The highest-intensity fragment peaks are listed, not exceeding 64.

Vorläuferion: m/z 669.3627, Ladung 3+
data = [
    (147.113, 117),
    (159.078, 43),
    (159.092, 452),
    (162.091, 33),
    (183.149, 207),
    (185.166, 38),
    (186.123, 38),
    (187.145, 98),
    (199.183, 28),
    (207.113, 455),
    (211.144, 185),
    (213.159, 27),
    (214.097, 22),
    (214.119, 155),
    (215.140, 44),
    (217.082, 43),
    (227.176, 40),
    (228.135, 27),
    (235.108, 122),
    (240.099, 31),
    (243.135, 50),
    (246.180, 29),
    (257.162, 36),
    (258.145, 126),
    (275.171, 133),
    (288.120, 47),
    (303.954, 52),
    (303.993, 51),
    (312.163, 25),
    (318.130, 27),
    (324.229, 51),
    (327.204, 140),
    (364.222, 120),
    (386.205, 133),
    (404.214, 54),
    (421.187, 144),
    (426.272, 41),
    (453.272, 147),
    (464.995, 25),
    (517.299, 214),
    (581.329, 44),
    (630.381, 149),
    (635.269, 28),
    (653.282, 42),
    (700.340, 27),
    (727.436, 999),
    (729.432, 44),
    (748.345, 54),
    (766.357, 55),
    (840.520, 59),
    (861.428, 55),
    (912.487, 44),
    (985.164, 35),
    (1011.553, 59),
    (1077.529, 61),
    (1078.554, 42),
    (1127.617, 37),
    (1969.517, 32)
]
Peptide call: SFWMTLLTDALPLLEQK 99%
Calculated mass: 2005.0594 Da | Share of listed intensity explained: 80% | Bond coverage: 11 of 16 | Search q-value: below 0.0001 | Source protein: Nuclear pore complex protein Nup85 (NUP85, Q9BW27) | Location: 572-588 | Observed mass: 2005.066 Da | Residues whose order the peaks leave open: S1-F2, M4-T5, L7-A10
Fragment ions: {"y1": 147.113, "W immonium": 159.092, "internal-LP-CO": 183.149, "internal-TL-CO": 187.145, "internal-LL-CO": 199.183, "a2": 207.113, "internal-LP": 211.144, "internal-TL": 215.140, "internal-TD": 217.082, "internal-LL": 227.176, "b2": 235.108, "internal-LE": 243.135, "y2-H2O": 257.162, "y2-NH3": 258.145, "y2": 275.171, "internal-TDA": 288.120, "internal-WM": 318.130, "internal-LPL": 324.229, "y6++": 364.222, "y3-H2O": 386.205, "y3": 404.214, "b3": 421.187, "internal-PLLE": 453.272, "y4": 517.299, "internal-PLLEQ": 581.329, "y5": 630.381, "b5-H2O": 635.269, "b5": 653.282, "y6": 727.436, "b6-H2O": 748.345, "b6": 766.357, "y7": 840.520, "b7-H2O": 861.428}

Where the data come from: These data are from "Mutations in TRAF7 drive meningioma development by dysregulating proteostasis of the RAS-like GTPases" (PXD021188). This one is from Homo sapiens. Recorded for this sample: material: primary meningeal cells; extract: tryptic digest, total proteome. The protease here was trypsin. Data were collected on Q Exactive HF.